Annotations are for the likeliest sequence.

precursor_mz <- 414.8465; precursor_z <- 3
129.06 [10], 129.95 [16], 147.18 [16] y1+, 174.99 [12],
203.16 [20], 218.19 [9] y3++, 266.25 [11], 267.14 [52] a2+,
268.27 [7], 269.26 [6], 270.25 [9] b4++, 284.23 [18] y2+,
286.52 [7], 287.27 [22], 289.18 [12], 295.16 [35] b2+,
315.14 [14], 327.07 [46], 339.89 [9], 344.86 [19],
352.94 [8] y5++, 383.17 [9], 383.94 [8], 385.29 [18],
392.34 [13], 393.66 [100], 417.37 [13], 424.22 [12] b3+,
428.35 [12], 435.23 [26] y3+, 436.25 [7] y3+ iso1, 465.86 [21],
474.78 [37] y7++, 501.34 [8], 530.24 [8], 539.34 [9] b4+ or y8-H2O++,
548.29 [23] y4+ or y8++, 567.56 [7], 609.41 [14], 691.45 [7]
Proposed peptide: M(ox)FEDRLC(triox)HK
How sure: fairly high
Formula: C50H79N15O18S2; Protein match: Glutathione S-transferase class-mu 26 kDa isozyme (P08515); Location: 132-140; Order not shown by the fragments: M1-F2, R5-L6

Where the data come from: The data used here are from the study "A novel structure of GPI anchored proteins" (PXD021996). The sample material stems from Homo sapiens. Peptides were produced with trypsin as the protease. Which instrument? LTQ Orbitrap Velos. Low-resolution MS/MS; allow 0.5 m/z on fragment masses.